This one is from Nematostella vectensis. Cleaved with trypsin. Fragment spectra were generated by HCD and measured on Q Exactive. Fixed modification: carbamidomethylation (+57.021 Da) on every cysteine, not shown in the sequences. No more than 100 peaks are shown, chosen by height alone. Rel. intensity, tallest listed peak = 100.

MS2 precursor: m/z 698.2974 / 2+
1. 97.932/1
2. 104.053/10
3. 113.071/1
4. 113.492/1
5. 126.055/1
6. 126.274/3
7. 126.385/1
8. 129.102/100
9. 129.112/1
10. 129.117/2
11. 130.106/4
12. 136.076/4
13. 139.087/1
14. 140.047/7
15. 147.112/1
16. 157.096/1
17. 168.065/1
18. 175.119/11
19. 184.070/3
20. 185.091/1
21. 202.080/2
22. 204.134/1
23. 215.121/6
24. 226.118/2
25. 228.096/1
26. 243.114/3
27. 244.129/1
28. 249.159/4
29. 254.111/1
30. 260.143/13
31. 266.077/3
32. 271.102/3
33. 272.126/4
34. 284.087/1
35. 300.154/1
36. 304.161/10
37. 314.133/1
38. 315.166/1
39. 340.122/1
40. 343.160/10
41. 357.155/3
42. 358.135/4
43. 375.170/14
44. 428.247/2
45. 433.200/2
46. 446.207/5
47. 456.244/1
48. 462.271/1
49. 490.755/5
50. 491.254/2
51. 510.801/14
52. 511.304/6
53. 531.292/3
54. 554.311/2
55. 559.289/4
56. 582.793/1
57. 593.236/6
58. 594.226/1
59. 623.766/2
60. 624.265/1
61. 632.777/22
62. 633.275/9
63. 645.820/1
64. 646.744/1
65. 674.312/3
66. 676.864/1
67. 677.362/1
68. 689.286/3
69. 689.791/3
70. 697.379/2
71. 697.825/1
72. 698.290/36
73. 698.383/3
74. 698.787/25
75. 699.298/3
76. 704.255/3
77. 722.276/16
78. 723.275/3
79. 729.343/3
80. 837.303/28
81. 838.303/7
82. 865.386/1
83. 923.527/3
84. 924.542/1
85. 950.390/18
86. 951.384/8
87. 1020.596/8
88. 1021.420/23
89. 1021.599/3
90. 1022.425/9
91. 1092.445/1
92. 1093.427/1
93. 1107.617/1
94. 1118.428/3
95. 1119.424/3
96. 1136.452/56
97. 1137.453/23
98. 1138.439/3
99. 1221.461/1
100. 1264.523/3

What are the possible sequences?
MKDALDECEER [very strong, 99%]

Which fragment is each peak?
y1 +R 175.119
y2 +E 304.161
y3 +E 433.200
y4 +C 593.236
y5 +E 722.276
y6 +D 837.303
y7 +L 950.390
y8 +A 1021.420
y9 +D 1136.452
y10++ +K 632.777
b2 +MK 260.143
b3 +D 375.170
b4 +A 446.207
b5 +L 559.289
b6 +D 674.312
y9-NH3 1119.424
y10-H2O++ 623.766
b2-NH3 243.114
b3-H2O 357.155
a5 531.292
precursor-H2O++ 689.286
internal-KD 244.129
internal-DAL 300.154
internal-KDA 315.166
internal-KDAL 428.247
immonium M 104.053
immonium R 129.112
y10-H2O++ isotope 624.265
y10++ isotope 633.275
precursor-H2O++ isotope 689.791
y5 isotope 723.275
y6 isotope 838.303
y8 isotope 1022.425
y9 isotope 1137.453

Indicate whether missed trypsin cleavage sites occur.
1: after K2.

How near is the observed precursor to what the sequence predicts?
The calculated m/z equals 698.2976; accordingly, the error equals -0.3 ppm.